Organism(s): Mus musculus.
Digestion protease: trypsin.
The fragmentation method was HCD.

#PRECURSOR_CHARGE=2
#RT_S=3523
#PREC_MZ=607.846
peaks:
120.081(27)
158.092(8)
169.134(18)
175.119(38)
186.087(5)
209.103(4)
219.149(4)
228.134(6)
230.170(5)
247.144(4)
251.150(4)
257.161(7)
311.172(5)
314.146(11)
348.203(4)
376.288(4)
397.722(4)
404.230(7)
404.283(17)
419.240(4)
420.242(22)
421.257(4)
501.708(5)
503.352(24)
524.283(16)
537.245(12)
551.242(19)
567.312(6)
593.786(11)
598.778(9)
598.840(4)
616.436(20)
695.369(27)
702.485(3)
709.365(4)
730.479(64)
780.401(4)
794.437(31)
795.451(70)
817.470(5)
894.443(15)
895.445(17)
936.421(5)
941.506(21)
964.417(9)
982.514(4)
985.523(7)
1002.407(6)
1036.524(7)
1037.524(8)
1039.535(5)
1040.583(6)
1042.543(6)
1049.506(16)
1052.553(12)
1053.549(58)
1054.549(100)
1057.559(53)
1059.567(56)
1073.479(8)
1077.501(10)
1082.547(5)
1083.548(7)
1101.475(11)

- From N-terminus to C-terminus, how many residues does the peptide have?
  7 residues.

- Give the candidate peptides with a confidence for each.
  [TMTpro]-DFQVFVR
Conf.: 98%

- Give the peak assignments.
  immonium F (120.081); y1-NH3 (158.092); y1 (175.119); y2-NH3 (257.161); y3-NH3 (404.230); b1 (420.242); y3 (421.257); b2 (567.312); prec-H2O^2 (598.840); b3 (695.369); b4 (794.437); y6 (795.451); b5 (941.506); b6 (1040.583)

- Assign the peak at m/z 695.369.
  m/z 695.369, ion b3, the first 3 residues (DFQ), charge 1+.

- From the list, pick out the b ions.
  b1, b2, b3, b4, b5 and b6.